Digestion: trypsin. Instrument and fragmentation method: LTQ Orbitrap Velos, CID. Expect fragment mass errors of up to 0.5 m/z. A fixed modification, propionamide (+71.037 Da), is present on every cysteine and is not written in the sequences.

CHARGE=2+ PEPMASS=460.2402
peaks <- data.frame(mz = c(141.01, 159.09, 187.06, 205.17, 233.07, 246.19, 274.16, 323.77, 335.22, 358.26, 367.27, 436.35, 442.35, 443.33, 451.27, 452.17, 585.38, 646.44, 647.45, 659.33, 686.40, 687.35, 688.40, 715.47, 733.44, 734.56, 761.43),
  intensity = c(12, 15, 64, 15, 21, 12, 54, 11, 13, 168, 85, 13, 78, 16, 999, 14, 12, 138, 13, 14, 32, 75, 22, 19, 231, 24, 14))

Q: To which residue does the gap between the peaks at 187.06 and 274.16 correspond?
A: Gap of 87.10 observed, consistent with residue mass 87.03 for serine (S).

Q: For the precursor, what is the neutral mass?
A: Multiplying (m/z − 1.00728) by 2 gives a neutral mass of 918.466 Da.

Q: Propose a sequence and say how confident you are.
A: GESPLTTSK, very high, 99%

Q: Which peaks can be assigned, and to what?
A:
- y3, 335.22
- y6, 646.44
- y7, 733.44
- y7++, 367.27
- b2, 187.06
- b3, 274.16
- b6, 585.38
- b7, 686.40
- y7-H2O++, 358.26
- precursor-H2O++, 451.27
- y6 13C, 647.45
- y7 13C, 734.56

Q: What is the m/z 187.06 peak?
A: Identity of m/z 187.06: b2 - the first 2 residues (GE), charge 1+.

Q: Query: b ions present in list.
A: b2, b3, b6 and b7.